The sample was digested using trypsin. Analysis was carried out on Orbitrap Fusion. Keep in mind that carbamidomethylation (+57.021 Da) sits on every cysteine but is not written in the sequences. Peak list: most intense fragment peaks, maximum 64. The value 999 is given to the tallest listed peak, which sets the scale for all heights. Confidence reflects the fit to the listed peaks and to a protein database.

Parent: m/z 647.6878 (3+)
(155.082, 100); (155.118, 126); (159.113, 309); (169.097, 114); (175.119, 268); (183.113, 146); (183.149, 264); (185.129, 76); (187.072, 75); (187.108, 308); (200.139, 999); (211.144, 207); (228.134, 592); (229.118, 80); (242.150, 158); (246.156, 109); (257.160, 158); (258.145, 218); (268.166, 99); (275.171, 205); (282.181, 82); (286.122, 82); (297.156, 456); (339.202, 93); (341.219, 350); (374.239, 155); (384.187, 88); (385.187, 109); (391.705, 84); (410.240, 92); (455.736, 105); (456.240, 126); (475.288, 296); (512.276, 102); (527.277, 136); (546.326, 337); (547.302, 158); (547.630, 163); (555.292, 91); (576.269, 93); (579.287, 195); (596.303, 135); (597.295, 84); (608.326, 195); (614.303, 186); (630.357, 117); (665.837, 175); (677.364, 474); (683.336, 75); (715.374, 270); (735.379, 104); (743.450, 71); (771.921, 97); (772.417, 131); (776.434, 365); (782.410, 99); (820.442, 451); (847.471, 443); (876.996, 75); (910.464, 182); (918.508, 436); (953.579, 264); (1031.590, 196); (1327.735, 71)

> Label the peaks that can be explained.
y2+ +QK at 275.171, y3+ +V at 374.239, y4+ +T at 475.288, y5+ +A at 546.326, y6+ +M at 677.364, y7+ +V at 776.434, y8+ +A at 847.471, y9+ +A at 918.508, y10+ +L at 1031.590, y13+ +PAQ at 1327.735, b2+ +NL at 228.134, b3+ +L at 341.219, b4+ +D at 456.240, b5+ +A at 527.277, b8+ +SPA at 782.410, b9+ +Q at 910.464, y2-H2O+ at 257.160, y2-NH3+ at 258.145, b6-H2O+ at 596.303, a2+ at 200.139, int PA at 169.097, int LA at 185.129, int DA at 187.072, int LD at 229.118, int QL at 242.150, int PAQ at 297.156, int SPAQ at 384.187, int PAQL at 410.240

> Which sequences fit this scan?
NLLDASPAQLAAVMATVQK
Confidence: 0.99
Also possible: n/a

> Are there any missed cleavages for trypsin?
No, none.